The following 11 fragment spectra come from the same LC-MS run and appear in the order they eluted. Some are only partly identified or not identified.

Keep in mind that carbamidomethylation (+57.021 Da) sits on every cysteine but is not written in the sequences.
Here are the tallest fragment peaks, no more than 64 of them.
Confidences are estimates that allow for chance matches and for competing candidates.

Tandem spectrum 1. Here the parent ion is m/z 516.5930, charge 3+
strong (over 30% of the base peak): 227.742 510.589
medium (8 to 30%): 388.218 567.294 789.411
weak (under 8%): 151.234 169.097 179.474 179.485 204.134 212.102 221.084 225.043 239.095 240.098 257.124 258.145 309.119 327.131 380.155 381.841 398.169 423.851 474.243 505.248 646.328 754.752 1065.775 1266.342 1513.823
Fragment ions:
* 204.134 = y2 +GK
* 388.218 = y4 +PS
* 789.411 = y8
* 474.243 = y10 2+ +SA
* 567.294 = y12 2+ +VS
* 646.328 = y14 2+ +SA
* 257.124 = b2 +QQ
* 240.098 = b2-NH3
* 327.131 = b3-NH3
* 398.169 = b4-NH3
* 510.589 = precursor-H2O 3+
* 258.145 = int SAV
Likeliest peptide: QQSAVSSAGSEKPSGK, 0.90

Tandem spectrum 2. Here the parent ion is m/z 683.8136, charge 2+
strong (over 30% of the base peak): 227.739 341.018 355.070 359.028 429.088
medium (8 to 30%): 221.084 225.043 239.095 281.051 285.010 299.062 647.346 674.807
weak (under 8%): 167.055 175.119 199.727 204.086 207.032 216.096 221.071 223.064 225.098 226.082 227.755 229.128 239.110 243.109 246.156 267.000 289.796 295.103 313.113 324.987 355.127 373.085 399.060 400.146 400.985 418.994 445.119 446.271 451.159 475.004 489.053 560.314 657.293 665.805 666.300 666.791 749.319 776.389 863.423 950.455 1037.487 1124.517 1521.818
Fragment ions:
* 175.119 = y1 +R
* 246.156 = y2 +A
* 446.271 = y4 +SI
* 560.314 = y6 +GG
* 647.346 = y7 +S
* 776.389 = y8 +E
* 863.423 = y9 +S
* 950.455 = y10 +S
* 1037.487 = y11 +S
* 1124.517 = y12 +S
* 243.109 = b2 +QN
* 229.128 = y2-NH3
* 225.098 = b2-H2O
* 226.082 = b2-NH3
* 313.113 = b3-NH3
* 400.146 = b4-NH3
* 674.807 = precursor-H2O 2+
Likeliest peptide: QNSSSSESGGSIAR, 0.90

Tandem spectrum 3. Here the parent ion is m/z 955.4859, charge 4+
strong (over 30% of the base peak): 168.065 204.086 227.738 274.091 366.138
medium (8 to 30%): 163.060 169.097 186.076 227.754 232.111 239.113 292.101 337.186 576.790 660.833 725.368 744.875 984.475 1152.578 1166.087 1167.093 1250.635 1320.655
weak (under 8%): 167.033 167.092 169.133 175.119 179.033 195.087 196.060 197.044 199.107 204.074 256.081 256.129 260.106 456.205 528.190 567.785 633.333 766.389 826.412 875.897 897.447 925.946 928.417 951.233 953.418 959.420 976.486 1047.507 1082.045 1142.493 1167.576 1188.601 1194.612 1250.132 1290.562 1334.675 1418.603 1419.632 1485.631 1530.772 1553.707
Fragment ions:
* 175.119 = y1 +R
* 725.368 = y7
* 826.412 = y8 +T
* 897.447 = y9 +A
* 984.475 = y10 +S
* 1152.578 = y12 +PA
* 576.790 = y12 2+
* 1320.655 = y14 +PA
* 660.833 = y14 2+
* 744.875 = y16 2+ +PA
* 239.113 = b2 +TH
* 633.333 = b6
* 1082.045 = b21 2+
* 1166.087 = b23 2+ +PA
* 1250.132 = b25 2+ +PA
* 567.785 = y12-H2O 2+
* 951.233 = precursor-NH3 4+
* 256.129 = int PAS
* 337.186 = int PAPA
* 456.205 = int PSEAA
* 1250.635 = b25 2+ isotope
Likeliest peptide: THPTPVPSEAAVPQRPVPEGDPAPAPAPASATPATSGHR, 0.90

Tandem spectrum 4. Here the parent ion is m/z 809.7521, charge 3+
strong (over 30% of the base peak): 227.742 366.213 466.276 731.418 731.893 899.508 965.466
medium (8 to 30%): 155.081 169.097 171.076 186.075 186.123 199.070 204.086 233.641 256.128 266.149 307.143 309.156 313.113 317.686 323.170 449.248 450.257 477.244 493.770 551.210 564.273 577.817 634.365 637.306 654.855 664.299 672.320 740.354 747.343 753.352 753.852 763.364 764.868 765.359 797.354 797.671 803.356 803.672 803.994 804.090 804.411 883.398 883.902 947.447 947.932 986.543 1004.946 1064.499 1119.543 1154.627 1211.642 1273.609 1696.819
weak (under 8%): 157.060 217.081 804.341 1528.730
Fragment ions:
* 466.276 = y4
* 233.641 = y4 2+
* 634.365 = y6 +PA
* 317.686 = y6 2+
* 731.418 = y7 +P
* 366.213 = y7 2+
* 899.508 = y9 +PA
* 450.257 = y9 2+
* 986.543 = y10 +S
* 493.770 = y10 2+
* 1154.627 = y12 +PA
* 577.817 = y12 2+
* 1211.642 = y13 +G
* 654.855 = y14 2+ +P
* 731.893 = y16 2+ +PG
* 740.354 = b9
* 965.466 = b12 +GPA
* 1119.543 = b14 +PG
* 1273.609 = b16 +PG
* 1528.730 = b19 +PAS
* 1696.819 = b21 +PA
* 449.248 = y4-NH3
* 947.447 = b12-H2O
* 155.081 = int GP
* 169.097 = int PA
* 256.128 = int PAS
* 266.149 = int PAP
* 309.156 = int PGPG
* 323.170 = int GPAP
* 477.244 = int PAPGPG
Likeliest peptide: ISPSGPGGSGPAPGPGPASPAPPAPPPR, 0.90

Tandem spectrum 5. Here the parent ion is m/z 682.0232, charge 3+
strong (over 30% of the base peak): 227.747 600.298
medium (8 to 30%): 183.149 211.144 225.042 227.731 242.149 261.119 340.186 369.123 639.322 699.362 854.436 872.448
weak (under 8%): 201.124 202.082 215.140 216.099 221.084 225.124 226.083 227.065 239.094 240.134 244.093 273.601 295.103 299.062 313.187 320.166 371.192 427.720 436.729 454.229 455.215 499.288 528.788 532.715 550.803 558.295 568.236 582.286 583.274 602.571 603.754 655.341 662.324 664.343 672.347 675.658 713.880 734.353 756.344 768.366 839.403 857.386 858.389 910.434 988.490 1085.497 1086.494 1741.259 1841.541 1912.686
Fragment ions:
* 261.119 = y2 +NQ
* 600.298 = y5 +PLE
* 699.362 = y6 +V
* 988.490 = y9 +STT
* 242.149 = b2 +IQ
* 313.187 = b3 +A
* 499.288 = b5 +SV
* 872.448 = b9
* 244.093 = y2-NH3
* 582.286 = y5-H2O
* 583.274 = y5-NH3
* 225.124 = b2-NH3
* 854.436 = b9-H2O
* 340.186 = int PLE
* 454.229 = int PLEN
Likeliest peptide: IQASVATNSIASTTVPLENQ, 0.90

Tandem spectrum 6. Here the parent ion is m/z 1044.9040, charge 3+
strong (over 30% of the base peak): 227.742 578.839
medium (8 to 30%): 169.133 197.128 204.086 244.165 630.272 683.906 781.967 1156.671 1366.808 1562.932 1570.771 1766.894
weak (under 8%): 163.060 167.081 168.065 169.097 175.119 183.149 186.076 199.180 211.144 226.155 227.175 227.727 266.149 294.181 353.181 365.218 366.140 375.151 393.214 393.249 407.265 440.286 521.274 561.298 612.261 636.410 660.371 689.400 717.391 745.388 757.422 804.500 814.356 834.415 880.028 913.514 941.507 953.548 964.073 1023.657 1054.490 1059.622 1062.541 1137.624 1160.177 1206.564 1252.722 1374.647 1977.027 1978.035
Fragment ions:
* 244.165 = y2 +PK
* 440.286 = y4 +PV
* 636.410 = y6 +PV
* 804.500 = y8 +PA
* 1059.622 = y11 +PSA
* 1156.671 = y12 +P
* 578.839 = y12 2+
* 1366.808 = y14 +PL
* 683.906 = y14 2+
* 1562.932 = y16 +PV
* 781.967 = y16 2+
* 880.028 = y18 2+ +PV
* 964.073 = y20 2+ +PA
* 1160.177 = y24 2+
* 375.151 = b4
* 630.272 = b7 +PSA
* 814.356 = b9 +PS
* 1206.564 = b13
* 1374.647 = b15 +PA
* 1570.771 = b17 +PV
* 1766.894 = b19 +PV
* 1977.027 = b21 +PL
* 226.155 = y2-H2O
* 1252.722 = y13-NH3
* 612.261 = b7-H2O
* 169.097 = int AP
* 169.133 = int PV-CO
* 183.149 = int PL-CO
* 197.128 = int PV
* 211.144 = int PL
* 266.149 = int PAP
* 294.181 = int PVP
* 353.181 = int PSAP
* 365.218 = int PAPV
* 393.214 = int PPPT
* 393.249 = int PVPV
* 407.265 = int PVPL
* 521.274 = int PPSAPA
* 561.298 = int PPPTPA
* 1978.035 = b21 isotope
Likeliest peptide: SADTPSAPSPPPTPAPVPVPLPPSAPAPVPVPK, 0.90

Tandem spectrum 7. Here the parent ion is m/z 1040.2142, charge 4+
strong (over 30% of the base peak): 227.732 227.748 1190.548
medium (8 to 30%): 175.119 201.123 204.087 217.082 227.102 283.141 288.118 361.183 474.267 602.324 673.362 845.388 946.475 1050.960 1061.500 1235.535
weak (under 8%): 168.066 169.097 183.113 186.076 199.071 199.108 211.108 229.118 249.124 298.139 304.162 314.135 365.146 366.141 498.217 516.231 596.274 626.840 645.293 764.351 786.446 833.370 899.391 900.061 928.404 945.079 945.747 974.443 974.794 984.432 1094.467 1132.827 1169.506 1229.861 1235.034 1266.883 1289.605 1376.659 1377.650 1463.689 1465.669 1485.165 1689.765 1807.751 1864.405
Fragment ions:
* 175.119 = y1 +R
* 304.162 = y2 +E
* 361.183 = y3 +G
* 474.267 = y4 +L
* 602.324 = y5 +Q
* 673.362 = y6 +A
* 786.446 = y7 +L
* 946.475 = y8 +C
* 1061.500 = y9 +D
* 1190.548 = y10 +E
* 1289.605 = y11 +V
* 1376.659 = y12 +S
* 1463.689 = y13 +S
* 1689.765 = y15 +PE
* 845.388 = y15 2+
* 229.118 = b2 +EV
* 516.231 = b5 +SEA
* 764.351 = b7 +FT
* 1235.034 = b23 2+
* 211.108 = b2-H2O
* 298.139 = b3-H2O
* 498.217 = b5-H2O
* 645.293 = b6-H2O
* 833.370 = b8-H2O
* 201.123 = a2
* 169.097 = int PA
* 199.071 = int SE-H2O
* 199.108 = int PE-CO
* 217.082 = int SE
* 227.102 = int PE
* 249.124 = int FT
* 283.141 = int PAN
* 288.118 = int SEA
* 314.135 = int PES
* 1235.535 = b23 2+ isotope
Likeliest peptide: EVSEAFTSTGFDCHTSPVFSPANPESSVEDCLAQLGER, 0.90

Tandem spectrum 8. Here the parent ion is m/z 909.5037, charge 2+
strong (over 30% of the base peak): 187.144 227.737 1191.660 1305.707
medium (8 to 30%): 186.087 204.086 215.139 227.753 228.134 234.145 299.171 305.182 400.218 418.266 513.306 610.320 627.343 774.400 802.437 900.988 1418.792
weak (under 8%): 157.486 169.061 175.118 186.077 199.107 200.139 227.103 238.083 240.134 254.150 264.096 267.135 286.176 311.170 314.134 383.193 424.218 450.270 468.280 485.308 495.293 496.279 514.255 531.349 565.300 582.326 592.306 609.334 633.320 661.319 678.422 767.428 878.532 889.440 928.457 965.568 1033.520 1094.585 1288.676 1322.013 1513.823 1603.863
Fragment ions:
* 234.145 = y2 +SK
* 305.182 = y3 +A
* 418.266 = y4 +I
* 531.349 = y5 +I
* 678.422 = y6 +F
* 878.532 = y8 +SL
* 965.568 = y9 +S
* 1191.660 = y11 +PE
* 1305.707 = y12 +N
* 1418.792 = y13 +L
* 1603.863 = y15 +AN
* 802.437 = y15 2+
* 215.139 = b2 +TL
* 286.176 = b3 +A
* 400.218 = b4 +N
* 513.306 = b5 +L
* 627.343 = b6 +N
* 1513.823 = b14
* 1288.676 = y12-NH3
* 383.193 = b4-NH3
* 495.293 = b5-H2O
* 496.279 = b5-NH3
* 609.334 = b6-H2O
* 610.320 = b6-NH3
* 187.144 = a2
* 485.308 = a5
* 900.988 = precursor-NH3 2+
* 186.087 = int AN
* 199.107 = int PE-CO
* 200.139 = int NL-CO
* 227.103 = int PE
* 228.134 = int NL
* 299.171 = int LAN
* 314.134 = int PES
* 661.319 = int PESSLF
Likeliest peptide: TLANLNPESSLFIIASK, 0.99

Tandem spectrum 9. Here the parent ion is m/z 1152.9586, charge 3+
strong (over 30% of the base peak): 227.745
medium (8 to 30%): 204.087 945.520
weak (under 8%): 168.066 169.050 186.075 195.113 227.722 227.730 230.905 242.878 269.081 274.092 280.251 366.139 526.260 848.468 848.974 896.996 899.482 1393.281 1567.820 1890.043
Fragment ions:
* 899.482 = y9
* 848.468 = y17 2+
* 896.996 = y18 2+ +P
* 1890.043 = y19 +P
* 945.520 = y19 2+
* 526.260 = b6
* 1567.820 = b16
* 848.974 = y17 2+ isotope
Likeliest peptide: GNPSAVPAPIPCVPPLPPPPPTPPPLPPASALSEK, 0.60 or another sequence or form, 0.40

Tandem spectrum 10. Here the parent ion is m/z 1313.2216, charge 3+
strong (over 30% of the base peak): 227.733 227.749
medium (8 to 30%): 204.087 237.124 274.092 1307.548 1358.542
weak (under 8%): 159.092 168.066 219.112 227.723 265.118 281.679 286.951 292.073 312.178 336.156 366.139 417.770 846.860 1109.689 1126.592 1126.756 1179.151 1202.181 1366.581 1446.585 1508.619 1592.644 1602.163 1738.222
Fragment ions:
* 1358.542 = y12
* 1592.644 = y14 +FS
* 1508.619 = y26 2+
* 265.118 = b2 +TY
* 336.156 = b3 +A
* 237.124 = a2
* 1307.548 = precursor-NH3 3+
* 159.092 = imm(W)
Likeliest peptide: TYAQSQGWWTGEDEFNFAQVFSPADDHLDCCAGK, 0.60 or another sequence or form, 0.40

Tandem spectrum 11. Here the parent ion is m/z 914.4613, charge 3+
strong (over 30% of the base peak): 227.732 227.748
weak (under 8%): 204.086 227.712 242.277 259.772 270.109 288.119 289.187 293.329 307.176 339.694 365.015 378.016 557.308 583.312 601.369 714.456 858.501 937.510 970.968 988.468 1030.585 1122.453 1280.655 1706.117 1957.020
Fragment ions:
* 289.187 = y3 +AAK
* 601.369 = y6 +AQI
* 714.456 = y7 +I
* 858.501 = y9 +SG
* 1030.585 = y11 +TA
* 288.119 = b3 +ASE
* 270.109 = b3-H2O
* 583.312 = b6-H2O
Likeliest peptide: ASEISIASQVSGMAESYTASGIAQIAAK, 0.60 or another sequence or form, 0.40

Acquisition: Proteins were proteolysed with trypsin. Precursors were fragmented using HCD.